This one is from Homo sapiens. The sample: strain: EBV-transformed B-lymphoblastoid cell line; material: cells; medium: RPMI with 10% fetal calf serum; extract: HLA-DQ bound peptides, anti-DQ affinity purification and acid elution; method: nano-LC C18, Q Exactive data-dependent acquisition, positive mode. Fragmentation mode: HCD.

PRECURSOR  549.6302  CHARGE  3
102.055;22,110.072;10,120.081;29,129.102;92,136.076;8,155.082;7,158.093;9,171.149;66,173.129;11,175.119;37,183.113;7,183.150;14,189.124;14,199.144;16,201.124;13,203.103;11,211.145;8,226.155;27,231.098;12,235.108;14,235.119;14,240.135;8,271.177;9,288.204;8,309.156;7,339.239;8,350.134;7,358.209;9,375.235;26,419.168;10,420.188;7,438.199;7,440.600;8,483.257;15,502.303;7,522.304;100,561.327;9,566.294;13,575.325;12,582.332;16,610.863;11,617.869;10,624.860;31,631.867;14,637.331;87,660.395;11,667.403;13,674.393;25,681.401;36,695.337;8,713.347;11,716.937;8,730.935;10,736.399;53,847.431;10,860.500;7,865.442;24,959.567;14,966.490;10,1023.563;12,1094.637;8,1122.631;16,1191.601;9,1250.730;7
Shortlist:
  VVKEGPATEVDFSLR, probability 0.99
PTMs: none
Precursor error: +0.7 ppm
Cleavages seen: 10 of 14
Protein: Carboxypeptidase D (CPD, O75976)
Taxon: Homo sapiens
Order not fixed by the main ion series: K3-E4, G5-A7
Fragment ions:
522.304,y4
637.331,y5
171.149,a2
736.399,y6
175.119,y1
681.401,b7
120.081,imm(F)
375.235,y3
865.442,y7
102.055,imm(E)
199.144,b2
235.108,FS internal
201.124,SL internal
231.098,TE internal
203.103,TE-CO internal
173.129,SL-CO internal
966.490,y8
847.431,y7-H2O
358.209,y3-NH3
1191.601,y11
158.093,y1-NH3
271.177,y2-NH3
288.204,y2
350.134,DFS internal
155.082,GP internal
183.113,SL-H2O internal